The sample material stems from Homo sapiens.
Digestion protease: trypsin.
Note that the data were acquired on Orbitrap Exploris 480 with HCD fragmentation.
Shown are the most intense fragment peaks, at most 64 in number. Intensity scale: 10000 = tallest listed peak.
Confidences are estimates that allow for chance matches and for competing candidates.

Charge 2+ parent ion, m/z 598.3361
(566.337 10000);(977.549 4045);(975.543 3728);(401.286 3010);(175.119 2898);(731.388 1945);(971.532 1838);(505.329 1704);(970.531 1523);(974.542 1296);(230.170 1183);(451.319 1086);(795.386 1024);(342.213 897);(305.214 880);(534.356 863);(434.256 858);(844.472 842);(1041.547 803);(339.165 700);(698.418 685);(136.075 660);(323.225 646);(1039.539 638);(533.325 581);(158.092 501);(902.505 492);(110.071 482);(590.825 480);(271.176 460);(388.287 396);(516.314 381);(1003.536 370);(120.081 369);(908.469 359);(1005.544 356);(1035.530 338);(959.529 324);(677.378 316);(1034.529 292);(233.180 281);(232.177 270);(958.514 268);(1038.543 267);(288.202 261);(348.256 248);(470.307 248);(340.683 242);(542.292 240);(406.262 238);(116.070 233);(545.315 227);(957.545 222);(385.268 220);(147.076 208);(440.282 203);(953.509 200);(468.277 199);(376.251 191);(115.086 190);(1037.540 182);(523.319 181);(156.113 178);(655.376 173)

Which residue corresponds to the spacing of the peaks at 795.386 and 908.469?
The interval measures 113.083 and matches leucine or isoleucine (L/I), residue mass 113.084.

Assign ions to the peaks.
175.119 is y1, 288.202 is y2, 401.286 is y3, 516.314 is y4, 434.256 is b1, 533.325 is b2, 795.386 is b4, 908.469 is b5, 158.092 is y1-NH3, 271.176 is y2-NH3, 698.418 is y6-CH4SO, 731.388 is b4-CH4SO, 844.472 is b5-CH4SO, 1003.536 is b6-H2O, 406.262 is a1, 505.329 is a2, 566.337 is precursor-CH4SO++, 305.214 is cleaved tag

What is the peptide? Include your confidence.
[+304.2071]-EVM[+15.9949]DLLR, 99%

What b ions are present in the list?
b1, b2, b4 and b5.

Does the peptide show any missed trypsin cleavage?
None.

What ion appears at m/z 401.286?
For m/z 401.286, the assignment is y3: the last 3 residues (LLR), charge 1+.